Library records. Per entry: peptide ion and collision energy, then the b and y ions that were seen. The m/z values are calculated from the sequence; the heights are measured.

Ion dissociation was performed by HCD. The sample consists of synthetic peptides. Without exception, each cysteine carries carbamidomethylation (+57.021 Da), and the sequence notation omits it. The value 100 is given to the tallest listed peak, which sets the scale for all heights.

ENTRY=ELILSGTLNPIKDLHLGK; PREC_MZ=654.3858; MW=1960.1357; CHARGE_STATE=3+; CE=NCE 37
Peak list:
147.113 6 [y1]; 204.134 29 [y2]; 243.134 100 [b2]; 317.218 35 [y3]
356.218 18 [b3]; 405.745 1 [y7++]; 454.277 29 [y4]; 469.302 1 [b4]
510.814 13 [y9++]; 567.361 24 [y5]; 567.835 9 [y10++]; 624.377 4 [y11++]
674.901 3 [y12++]; 682.388 15 [y6]; 703.412 12 [y13++]; 746.928 23 [y14++]
803.470 14 [y15++]; 810.483 14 [y7]; 860.012 3 [y16++]; 923.567 5 [y8]
1020.620 43 [y9]; 1134.663 13 [y10]; 1247.747 3 [y11]; 1348.795 1 [y12]
1405.816 1 [y13]; 1492.848 2 [y14]
//

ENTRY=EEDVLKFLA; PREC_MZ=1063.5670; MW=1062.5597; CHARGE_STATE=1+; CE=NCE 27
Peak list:
259.092 3 [b2]; 350.207 2 [y3]; 374.119 23 [b3]; 473.188 55 [b4]
478.302 44 [y4]; 586.272 48 [b5]; 591.386 16 [y5]; 690.455 6 [y6]
714.367 17 [b6]; 805.482 4 [y7]; 861.435 100 [b7]; 974.519 88 [b8]
//

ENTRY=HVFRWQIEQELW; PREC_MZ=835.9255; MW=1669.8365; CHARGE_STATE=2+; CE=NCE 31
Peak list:
205.097 24 [y1]; 237.135 22 [b2]; 318.181 21 [y2]; 427.725 7 [b6++]
484.267 14 [b7++]; 548.788 22 [b8++]; 612.817 35 [b9++]; 677.339 100 [b10++]
733.881 18 [b11++]; 817.409 9 [y6]; 854.442 14 [b6]; 967.526 20 [b7]
1096.569 21 [b8]; 1224.627 13 [b9]; 1353.670 26 [b10]; 1434.716 8 [y10]
//

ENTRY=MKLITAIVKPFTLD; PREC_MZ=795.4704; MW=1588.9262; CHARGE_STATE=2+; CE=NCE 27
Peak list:
134.045 19 [y1]; 247.129 30 [y2]; 260.143 70 [b2]; 373.227 85 [b3]
486.311 60 [b4]; 587.359 34 [b5]; 592.298 56 [y5]; 658.396 35 [b6]
720.393 42 [y6]; 819.461 43 [y7]; 870.548 35 [b8]; 932.545 23 [y8]
1003.582 52 [y9]; 1104.630 100 [y10]; 1217.714 44 [y11]; 1330.798 41 [y12]
//

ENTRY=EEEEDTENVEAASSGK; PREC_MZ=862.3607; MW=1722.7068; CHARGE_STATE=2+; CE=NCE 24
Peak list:
147.113 6 [y1]; 204.134 15 [y2]; 259.092 66 [b2]; 291.166 33 [y3]
378.198 73 [y4]; 388.135 25 [b3]; 449.235 55 [y5]; 517.178 12 [b4]
520.273 62 [y6]; 632.205 14 [b5]; 649.315 100 [y7]; 668.797 4 [y13++]
748.384 40 [y8]; 976.338 11 [b8]; 991.469 69 [y10]; 1075.406 13 [b9]
1092.517 60 [y11]; 1204.449 5 [b10]; 1207.544 71 [y12]; 1275.486 4 [b11]
1336.586 41 [y13]; 1346.523 7 [b12]; 1465.629 24 [y14]
//

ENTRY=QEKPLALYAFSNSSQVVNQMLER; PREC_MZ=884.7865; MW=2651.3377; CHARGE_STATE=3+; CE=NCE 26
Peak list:
175.119 23 [y1]; 304.162 22 [y2]; 417.246 28 [y3]; 472.266 13 [b8++]
507.785 22 [b9++]; 548.286 24 [y4]; 558.795 11 [y9++]; 676.345 16 [y5]
725.372 21 [b13++]; 746.365 13 [y13++]; 790.388 71 [y6]; 832.918 13 [b15++]
882.452 18 [b16++]; 889.456 100 [y7]; 988.524 54 [y8]; 1014.562 33 [b9]
1116.583 36 [y9]; 1161.630 12 [b10]; 1203.615 34 [y10]; 1248.662 11 [b11]
1290.647 16 [y11]; 1491.722 19 [y13]
//

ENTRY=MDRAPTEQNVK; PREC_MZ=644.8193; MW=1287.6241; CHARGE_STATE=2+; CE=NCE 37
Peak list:
147.113 66 [y1]; 246.181 36 [y2]; 247.075 5 [b2]; 286.136 5 [b5++]
336.660 5 [b6++]; 360.224 11 [y3]; 401.182 13 [b7++]; 403.176 26 [b3]
465.211 16 [b8++]; 474.213 22 [b4]; 521.786 19 [y9++]; 522.232 11 [b9++]
672.313 41 [b6]; 801.356 83 [b7]; 815.426 16 [y7]; 929.415 66 [b8]
1043.458 100 [b9]; 1142.526 10 [b10]
//

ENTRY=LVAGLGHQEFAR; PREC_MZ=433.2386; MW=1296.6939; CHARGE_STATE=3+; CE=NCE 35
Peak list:
175.119 34 [y1]; 213.160 34 [b2]; 246.156 8 [y2]; 393.224 23 [y3]
394.196 60 [y6++]; 422.707 64 [y7++]; 453.246 4 [b9++]; 479.249 27 [y8++]
507.759 58 [y9++]; 511.324 4 [b6]; 522.267 38 [y4]; 543.278 100 [y10++]
592.812 12 [y11++]; 650.326 85 [y5]; 787.385 28 [y6]; 844.406 55 [y7]
957.490 5 [y8]; 1014.512 7 [y9]
//